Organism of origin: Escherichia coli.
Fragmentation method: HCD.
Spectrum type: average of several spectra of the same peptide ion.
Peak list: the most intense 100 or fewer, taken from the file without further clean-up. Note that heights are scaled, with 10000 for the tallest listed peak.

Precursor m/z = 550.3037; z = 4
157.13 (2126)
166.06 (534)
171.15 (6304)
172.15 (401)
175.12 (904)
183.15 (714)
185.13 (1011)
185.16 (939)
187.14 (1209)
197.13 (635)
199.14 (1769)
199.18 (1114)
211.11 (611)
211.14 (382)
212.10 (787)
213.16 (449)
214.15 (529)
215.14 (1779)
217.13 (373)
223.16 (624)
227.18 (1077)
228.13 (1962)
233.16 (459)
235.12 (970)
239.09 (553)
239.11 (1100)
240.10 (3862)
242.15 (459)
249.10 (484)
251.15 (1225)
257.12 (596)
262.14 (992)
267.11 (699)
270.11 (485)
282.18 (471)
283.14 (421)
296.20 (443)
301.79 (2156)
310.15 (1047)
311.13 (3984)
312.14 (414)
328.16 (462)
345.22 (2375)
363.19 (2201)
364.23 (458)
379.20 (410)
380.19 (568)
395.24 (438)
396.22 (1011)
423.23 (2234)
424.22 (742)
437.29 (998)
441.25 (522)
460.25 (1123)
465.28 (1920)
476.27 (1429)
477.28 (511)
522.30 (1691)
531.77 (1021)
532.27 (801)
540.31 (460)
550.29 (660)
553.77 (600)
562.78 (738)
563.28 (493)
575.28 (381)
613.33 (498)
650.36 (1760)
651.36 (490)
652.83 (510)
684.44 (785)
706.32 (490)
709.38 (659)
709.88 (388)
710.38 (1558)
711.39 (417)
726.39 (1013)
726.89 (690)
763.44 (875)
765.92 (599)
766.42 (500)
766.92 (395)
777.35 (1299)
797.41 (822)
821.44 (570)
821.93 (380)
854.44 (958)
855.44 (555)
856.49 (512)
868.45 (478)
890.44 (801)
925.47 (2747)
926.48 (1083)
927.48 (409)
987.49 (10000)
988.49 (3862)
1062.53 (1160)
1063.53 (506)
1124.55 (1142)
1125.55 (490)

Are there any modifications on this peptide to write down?
Modifications to report: none.

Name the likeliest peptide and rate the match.
QQAIVQLLLEHGASPHLTDK
Assignment confidence: 0.99
Could also be: none close

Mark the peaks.
b2-H2O+ 239.11
b2-NH3+ 240.10
b2+ 257.12
y2+ 262.14
b3-H2O+ 310.15
b3-NH3+ 311.13
b3-NH3+ iso1 312.14
b3+ 328.16
y3+ 363.19
int(LEH) 380.19
b4-H2O+ 423.23
b4-NH3+ 424.22
b4+ 441.25
y4+ 476.27
y4+ iso1 477.28
b5-H2O+ 522.30
y10++ 531.77
y10++ iso1 532.27
b5+ 540.31
y5+ 613.33
b6-H2O+ 650.36
b6-H2O+ iso1 651.36
y12++ 652.83
y13++ 709.38
y13++ iso1 709.88
y6+ 710.38
y6+ iso1 711.39
b7-H2O+ 763.44
y14++ 765.92
y14++ iso1 766.42
y14++ iso2 766.92
y7+ 797.41
y15-NH3++ 821.44
y15-NH3++ iso1 821.93
y8+ 868.45
y9+ 925.47
y9+ iso1 926.48
y9+ iso2 927.48
y10+ 1062.53
y10+ iso1 1063.53

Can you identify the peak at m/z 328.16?
m/z 328.16 = b3+; the first 3 residues (QQA), charge 1+.

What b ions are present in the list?
b2, b3, b4 and b5.